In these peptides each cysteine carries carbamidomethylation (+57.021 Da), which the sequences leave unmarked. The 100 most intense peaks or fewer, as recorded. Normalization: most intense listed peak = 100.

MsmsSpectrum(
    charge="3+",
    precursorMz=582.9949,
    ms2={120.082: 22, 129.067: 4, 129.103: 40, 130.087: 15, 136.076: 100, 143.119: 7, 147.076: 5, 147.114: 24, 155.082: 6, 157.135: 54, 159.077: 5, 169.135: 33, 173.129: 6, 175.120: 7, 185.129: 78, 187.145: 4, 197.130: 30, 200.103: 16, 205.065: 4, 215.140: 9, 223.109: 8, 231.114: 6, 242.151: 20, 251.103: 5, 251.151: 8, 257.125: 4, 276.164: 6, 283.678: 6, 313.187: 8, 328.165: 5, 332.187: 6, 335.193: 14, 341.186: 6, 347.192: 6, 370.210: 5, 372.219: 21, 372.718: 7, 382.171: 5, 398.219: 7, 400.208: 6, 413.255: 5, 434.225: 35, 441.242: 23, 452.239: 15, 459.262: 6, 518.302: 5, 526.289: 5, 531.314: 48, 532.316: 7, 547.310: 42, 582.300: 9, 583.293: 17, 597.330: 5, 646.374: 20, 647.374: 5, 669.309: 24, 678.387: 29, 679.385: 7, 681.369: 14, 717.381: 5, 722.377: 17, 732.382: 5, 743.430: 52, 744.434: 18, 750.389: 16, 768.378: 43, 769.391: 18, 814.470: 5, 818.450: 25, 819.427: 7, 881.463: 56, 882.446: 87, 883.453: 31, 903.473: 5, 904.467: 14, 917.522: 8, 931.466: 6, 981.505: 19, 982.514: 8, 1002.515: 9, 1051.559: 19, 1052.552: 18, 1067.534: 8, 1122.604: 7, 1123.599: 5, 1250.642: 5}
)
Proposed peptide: IAIQAGAAGIIVS(fo)NHGAR - more likely than not, 80%
Neutral mass: 1745.963 Da
Annotation:
m/z 185.129: b2
m/z 881.463: y8
m/z 157.135: a2
m/z 768.378: y7
m/z 669.309: y6
m/z 242.151: internal-AGI
m/z 1051.559: y10
m/z 200.103: internal-AGA
m/z 313.187: internal-AIQ
m/z 1122.604: y11
m/z 175.120: y1
m/z 328.165: internal-QAGA
m/z 1123.599: y11 M+1
m/z 526.289: y10 2+
m/z 597.330: y12 2+
m/z 370.210: internal-IQAG
m/z 257.125: internal-QAG

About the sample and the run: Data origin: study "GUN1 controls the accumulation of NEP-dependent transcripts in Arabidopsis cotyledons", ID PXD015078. The analysed material came from Arabidopsis thaliana. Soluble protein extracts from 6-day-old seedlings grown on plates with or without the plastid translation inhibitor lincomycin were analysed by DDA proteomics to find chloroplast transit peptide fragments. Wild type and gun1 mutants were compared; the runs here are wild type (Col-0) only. The sample: strain: Col-0; genotype: wild type; material: seedlings (cotyledons); treatment: none (no lincomycin); time: 6 days after sowing; extract: soluble protein fraction. The proteins were cleaved with trypsin. Instrument for these spectra: Q Exactive.